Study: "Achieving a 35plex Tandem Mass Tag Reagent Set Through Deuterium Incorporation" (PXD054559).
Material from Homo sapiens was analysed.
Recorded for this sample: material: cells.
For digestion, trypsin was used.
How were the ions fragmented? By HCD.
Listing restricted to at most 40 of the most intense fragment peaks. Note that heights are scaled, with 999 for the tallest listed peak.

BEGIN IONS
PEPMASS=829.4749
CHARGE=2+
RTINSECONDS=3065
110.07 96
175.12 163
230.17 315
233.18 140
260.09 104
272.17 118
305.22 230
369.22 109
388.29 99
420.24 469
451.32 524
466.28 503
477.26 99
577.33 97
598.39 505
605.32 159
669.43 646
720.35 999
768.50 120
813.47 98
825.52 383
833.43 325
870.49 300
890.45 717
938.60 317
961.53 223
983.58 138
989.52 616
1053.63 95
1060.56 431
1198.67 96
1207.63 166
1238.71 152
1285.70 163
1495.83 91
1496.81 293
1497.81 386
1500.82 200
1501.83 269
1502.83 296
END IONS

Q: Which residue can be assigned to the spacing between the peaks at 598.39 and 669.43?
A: The separation is 71.04, consistent with alanine (A) at residue mass 71.04.

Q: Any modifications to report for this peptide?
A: Yes, specifically a TMTpro tag on the N-terminus, deamidation on N1 and a TMTpro tag on K10.

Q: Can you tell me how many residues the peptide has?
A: It contains 10 residues.

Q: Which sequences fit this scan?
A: [+304.2071]-N[+0.9840]GQDLGVAFK[+304.2071], 99%

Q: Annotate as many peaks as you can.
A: b4 at 720.35, b6 at 890.45, y3 at 669.43, b7 at 989.52, y1 at 451.32, y2 at 598.39, b1 at 420.24, b8 at 1060.56, y5 at 825.52, b5 at 833.43, y6 at 938.60, tag ion at 305.22, a7 at 961.53, b9 at 1207.63, b3 at 605.32, y9 at 1238.71, y4 at 768.50, b2 at 477.26, a3 at 577.33, y7 at 1053.63